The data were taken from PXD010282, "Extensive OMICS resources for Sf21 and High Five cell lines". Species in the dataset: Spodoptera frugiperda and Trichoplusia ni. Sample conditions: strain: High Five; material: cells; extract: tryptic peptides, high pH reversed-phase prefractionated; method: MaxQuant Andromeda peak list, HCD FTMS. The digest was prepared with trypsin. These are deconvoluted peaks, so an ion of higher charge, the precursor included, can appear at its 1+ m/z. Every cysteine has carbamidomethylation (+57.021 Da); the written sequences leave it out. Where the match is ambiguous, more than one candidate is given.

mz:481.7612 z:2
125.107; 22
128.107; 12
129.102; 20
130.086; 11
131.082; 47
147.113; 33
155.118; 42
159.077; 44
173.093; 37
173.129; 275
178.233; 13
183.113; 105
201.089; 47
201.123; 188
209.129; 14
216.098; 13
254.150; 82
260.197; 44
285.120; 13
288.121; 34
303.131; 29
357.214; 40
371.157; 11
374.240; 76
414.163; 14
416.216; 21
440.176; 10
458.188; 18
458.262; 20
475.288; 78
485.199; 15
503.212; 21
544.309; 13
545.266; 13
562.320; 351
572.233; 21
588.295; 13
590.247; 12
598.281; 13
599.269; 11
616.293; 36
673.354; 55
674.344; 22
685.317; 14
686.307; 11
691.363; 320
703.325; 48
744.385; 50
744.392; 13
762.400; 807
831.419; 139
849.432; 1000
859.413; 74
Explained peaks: y1-18 = 129.102 | y1-17 = 130.086 | int. SA-28 = 131.082 | y1 = 147.113 | int. SA = 159.077 | int. AE-28 = 173.093 | a2 = 173.129 | b2-18 = 183.113 | int. AE = 201.089 | b2 = 201.123 | int. TN = 216.098 | b3-18 = 254.150 | y2 = 260.197 | int. STN-18 = 285.120 | int. SAE = 288.121 | int. STN = 303.131 | y3-17 = 357.214 | y3 = 374.240 | y8-18^2 = 416.216 | y4-17 = 458.262 | y4 = 475.288 | y5-18 = 544.309 | y5 = 562.320 | y6-18 = 673.354 | b7-18 = 685.317 | y6 = 691.363 | b7 = 703.325 | y7-18 = 744.392 | y7 = 762.400 | y8-18 = 831.419 | y8 = 849.432
Interpretation: LSAESTNLK
Posterior probability: 99%
Monoisotopic mass: 961.5080 Da
Precursor mass error: -0.2 ppm
Intensity explained: 90%
Cleavages seen: 8 of 8
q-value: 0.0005
Neutral mass: 961.508 Da
Peptide ends: one end was not made by the enzyme
Residues whose order the peaks leave open: none